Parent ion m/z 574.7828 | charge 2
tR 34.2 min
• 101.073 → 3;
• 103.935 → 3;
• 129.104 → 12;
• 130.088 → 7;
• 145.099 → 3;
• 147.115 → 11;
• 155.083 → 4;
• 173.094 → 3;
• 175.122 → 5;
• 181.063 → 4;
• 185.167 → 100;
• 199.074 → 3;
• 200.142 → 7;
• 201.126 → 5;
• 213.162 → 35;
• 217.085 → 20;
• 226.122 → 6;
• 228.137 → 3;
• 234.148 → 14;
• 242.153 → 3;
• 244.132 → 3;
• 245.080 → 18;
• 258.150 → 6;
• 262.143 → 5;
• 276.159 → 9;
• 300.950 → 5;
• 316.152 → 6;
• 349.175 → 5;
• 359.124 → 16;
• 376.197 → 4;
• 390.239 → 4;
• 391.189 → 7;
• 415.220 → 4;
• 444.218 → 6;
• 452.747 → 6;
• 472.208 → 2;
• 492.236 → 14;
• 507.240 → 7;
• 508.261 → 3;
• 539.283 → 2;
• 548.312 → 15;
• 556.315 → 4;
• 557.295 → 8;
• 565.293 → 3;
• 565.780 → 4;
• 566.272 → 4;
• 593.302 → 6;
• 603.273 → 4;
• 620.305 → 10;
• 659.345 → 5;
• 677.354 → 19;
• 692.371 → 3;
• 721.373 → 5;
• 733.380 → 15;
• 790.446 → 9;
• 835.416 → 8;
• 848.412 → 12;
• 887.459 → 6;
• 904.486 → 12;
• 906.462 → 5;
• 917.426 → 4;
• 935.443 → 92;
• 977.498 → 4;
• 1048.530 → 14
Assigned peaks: 147.115 is y1 +K, 262.143 is y2 +D, 390.239 is y3 +K, 548.312 is y5 +GT, 677.354 is y6 +E, 790.446 is y7 +L, 904.486 is y8 +N, 452.747 is y8²⁺, 245.080 is b2 +DE, 359.124 is b3 +N, 472.208 is b4 +L, 444.218 is b8²⁺, 129.104 is y1-H2O, 130.088 is y1-NH3, 244.132 is y2-H2O, 659.345 is y6-H2O, 887.459 is y8-NH3, 508.261 is y9-H2O²⁺, 217.085 is a2, 565.780 is precursor-H2O²⁺, 566.272 is precursor-NH3²⁺
Top candidate: DENLEGTKDK (prob. 0.99)
Mods: none; Formula: C46H77N13O21; Cleavages seen: 7 of 9; Protein: Pyruvate kinase (pyk, A0AB35G0F5); Protein's organism: Leuconostoc gelidum; Neutral mass: 1147.551 Da; Specificity: one end was not made by the enzyme

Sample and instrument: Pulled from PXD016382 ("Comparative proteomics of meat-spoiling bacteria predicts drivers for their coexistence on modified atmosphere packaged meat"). Sample conditions: material: bacterial cells; medium: meat simulation medium; time: exponential growth phase. Proteolytic enzyme: trypsin. Fragment spectra were generated by HCD and measured on Q Exactive HF-X.